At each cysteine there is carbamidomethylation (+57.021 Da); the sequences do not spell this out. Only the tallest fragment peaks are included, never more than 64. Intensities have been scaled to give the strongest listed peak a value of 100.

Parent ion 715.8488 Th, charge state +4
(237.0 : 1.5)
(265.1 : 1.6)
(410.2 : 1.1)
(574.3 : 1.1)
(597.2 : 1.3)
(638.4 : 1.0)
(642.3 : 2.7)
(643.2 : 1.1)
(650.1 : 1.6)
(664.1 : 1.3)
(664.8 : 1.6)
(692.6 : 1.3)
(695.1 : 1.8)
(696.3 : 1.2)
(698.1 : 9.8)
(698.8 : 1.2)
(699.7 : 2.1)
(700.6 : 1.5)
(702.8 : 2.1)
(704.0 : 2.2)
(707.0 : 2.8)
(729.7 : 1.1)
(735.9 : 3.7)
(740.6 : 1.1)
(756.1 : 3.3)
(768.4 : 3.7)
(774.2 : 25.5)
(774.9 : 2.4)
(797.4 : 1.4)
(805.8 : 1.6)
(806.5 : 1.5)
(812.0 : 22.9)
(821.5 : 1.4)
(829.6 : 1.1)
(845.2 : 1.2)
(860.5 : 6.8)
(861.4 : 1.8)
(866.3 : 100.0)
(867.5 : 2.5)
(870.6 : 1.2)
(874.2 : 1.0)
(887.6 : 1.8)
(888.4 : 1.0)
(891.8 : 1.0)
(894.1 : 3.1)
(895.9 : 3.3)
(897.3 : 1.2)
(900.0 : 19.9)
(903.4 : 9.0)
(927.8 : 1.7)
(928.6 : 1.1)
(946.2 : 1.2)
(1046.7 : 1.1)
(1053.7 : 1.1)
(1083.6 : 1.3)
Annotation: 866.3 y21+++, 774.2 y19+++, 812.0 y20+++, 900.0 y22+++, 698.1 y17+++, 735.9 y18+++, 756.1 y12++, 642.3 y10++
Ranking: {"YTYIDITK(+8)DNDNLTDHDLQFIER(+10)": "very high"}
Modifications: a heavy SILAC label on K8 and a heavy SILAC label on R23
Calculated mass: 2859.3682 Da
Precursor mass error: -0.7 ppm
Matched intensity: 68%
Measured neutral mass: 2859.366 Da
Order taken from the database: T7-D11, N12-L13, T14-R23

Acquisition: Species of origin: Staphylococcus aureus subsp. aureus str. Newman. Protein digestion was performed with trypsin. The spectra were recorded with CID fragmentation. Expect fragment mass errors of up to 0.5 m/z.